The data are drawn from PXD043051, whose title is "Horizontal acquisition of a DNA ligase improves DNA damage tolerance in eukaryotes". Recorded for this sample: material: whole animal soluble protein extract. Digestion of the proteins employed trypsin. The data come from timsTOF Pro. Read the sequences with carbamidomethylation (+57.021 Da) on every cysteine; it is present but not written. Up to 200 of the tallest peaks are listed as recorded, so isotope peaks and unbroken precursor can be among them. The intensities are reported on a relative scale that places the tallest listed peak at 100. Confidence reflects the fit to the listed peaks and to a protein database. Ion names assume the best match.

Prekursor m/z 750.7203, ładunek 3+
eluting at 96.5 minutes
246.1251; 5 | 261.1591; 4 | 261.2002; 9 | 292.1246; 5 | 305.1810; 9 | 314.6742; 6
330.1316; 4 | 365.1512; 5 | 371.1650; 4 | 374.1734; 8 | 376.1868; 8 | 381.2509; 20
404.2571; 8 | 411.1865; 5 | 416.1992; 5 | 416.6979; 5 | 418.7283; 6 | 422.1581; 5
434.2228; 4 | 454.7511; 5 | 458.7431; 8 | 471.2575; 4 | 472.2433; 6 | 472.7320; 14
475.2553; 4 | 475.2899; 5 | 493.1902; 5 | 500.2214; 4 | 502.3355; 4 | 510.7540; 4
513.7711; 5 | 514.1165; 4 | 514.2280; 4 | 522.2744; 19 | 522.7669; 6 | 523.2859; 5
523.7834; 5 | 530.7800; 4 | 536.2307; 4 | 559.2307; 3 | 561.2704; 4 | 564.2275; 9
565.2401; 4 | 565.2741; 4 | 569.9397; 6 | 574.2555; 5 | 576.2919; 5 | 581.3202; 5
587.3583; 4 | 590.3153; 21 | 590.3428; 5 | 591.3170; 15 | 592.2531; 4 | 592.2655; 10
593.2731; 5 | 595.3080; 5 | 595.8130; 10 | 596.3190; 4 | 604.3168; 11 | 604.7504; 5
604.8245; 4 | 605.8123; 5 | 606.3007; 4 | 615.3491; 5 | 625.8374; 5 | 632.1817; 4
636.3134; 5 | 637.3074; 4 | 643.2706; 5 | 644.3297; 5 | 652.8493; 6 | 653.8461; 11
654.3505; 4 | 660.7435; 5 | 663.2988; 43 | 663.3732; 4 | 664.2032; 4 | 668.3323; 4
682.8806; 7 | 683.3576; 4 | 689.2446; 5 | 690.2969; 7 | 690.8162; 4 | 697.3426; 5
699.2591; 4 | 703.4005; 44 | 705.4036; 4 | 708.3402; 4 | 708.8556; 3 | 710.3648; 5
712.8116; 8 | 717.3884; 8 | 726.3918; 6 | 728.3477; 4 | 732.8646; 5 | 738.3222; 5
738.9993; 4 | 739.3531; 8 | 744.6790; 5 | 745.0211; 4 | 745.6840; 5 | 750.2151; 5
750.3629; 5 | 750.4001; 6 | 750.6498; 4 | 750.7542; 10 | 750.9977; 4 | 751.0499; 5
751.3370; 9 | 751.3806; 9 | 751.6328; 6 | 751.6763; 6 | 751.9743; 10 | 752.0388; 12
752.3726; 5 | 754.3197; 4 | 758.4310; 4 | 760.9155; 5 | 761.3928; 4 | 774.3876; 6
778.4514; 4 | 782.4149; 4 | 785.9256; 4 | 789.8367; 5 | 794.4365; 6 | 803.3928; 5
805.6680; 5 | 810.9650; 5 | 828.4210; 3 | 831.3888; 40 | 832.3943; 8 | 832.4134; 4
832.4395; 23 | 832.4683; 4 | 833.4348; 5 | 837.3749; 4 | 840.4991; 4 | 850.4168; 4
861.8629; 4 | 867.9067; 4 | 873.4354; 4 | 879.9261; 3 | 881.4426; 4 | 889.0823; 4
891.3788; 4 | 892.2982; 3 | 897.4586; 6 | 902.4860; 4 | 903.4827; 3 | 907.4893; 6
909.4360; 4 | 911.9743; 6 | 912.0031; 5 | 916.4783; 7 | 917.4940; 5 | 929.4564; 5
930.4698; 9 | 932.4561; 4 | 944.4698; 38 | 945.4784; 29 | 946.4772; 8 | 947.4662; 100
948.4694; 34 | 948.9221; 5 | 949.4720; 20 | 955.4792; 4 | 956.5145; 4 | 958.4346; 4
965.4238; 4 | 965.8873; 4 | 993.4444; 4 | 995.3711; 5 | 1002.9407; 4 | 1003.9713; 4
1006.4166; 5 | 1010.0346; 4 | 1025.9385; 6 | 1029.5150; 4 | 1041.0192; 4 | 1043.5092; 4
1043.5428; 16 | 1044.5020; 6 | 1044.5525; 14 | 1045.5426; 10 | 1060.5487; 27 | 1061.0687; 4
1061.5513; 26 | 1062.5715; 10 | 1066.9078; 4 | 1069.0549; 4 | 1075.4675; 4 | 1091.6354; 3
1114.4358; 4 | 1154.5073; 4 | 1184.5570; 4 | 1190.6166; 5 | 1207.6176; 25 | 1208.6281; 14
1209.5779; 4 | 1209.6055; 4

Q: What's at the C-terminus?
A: K, lysine.

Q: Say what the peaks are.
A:
m/z 305.18: y3 +GTK
m/z 404.26: y4 +V
m/z 475.29: y5 +A
m/z 590.32: y6 +D
m/z 703.40: y7 +I
m/z 832.44: y8 +E
m/z 947.47: y9 +D
m/z 1060.55: y10 +I
m/z 530.78: y10++
m/z 1207.62: y11 +F
m/z 604.32: y11++
m/z 653.85: y12++ +V
m/z 794.44: y15++ +PAI
m/z 592.27: b5
m/z 663.30: b6 +A
m/z 831.39: b8 +PA
m/z 944.47: b9 +I
m/z 1043.54: b10 +V
m/z 1190.62: b11 +F
m/z 929.46: y9-H2O
m/z 522.27: y10-NH3++
m/z 595.31: y11-H2O++
m/z 785.93: y15-NH3++
m/z 902.49: y17-H2O++
m/z 411.19: b4-H2O
m/z 574.26: b5-H2O
m/z 803.39: a8
m/z 916.48: a9
m/z 261.16: internal-FI
m/z 330.13: internal-AEE
m/z 376.19: internal-FID
m/z 381.25: internal-PAIV
m/z 422.16: internal-EEY
m/z 475.26: internal-VFID
m/z 493.19: internal-AEEY
m/z 591.32: y6 M+1
m/z 593.27: b5 M+1
m/z 654.35: y12++ M+1
m/z 832.39: b8 M+1
m/z 945.48: b9 M+1
m/z 946.48: b9 M+2
m/z 948.47: y9 M+1
m/z 949.47: y9 M+2
m/z 1044.55: b10 M+1
m/z 1061.55: y10 M+1
m/z 1208.63: y11 M+1

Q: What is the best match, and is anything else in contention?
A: {"VAEEYAPAIVFIDEIDAVGTK": "very strong"}

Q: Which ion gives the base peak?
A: The peak at m/z 947.4662 belongs to y9, i.e. the last 9 residues (DEIDAVGTK), charge 1+.

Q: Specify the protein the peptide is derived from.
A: AAA+ ATPase domain-containing protein (EDS130_LOCUS9107, A0A813RKB6, Adineta ricciae), residues 271 to 291 (not unique: other genes encoding it, 1).

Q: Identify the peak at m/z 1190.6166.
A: The annotation at m/z 1190.6166 is b11, which stands for the first 11 residues (VAEEYAPAIVF), charge 1+.

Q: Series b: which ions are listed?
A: b5, b6, b8, b9, b10 and b11.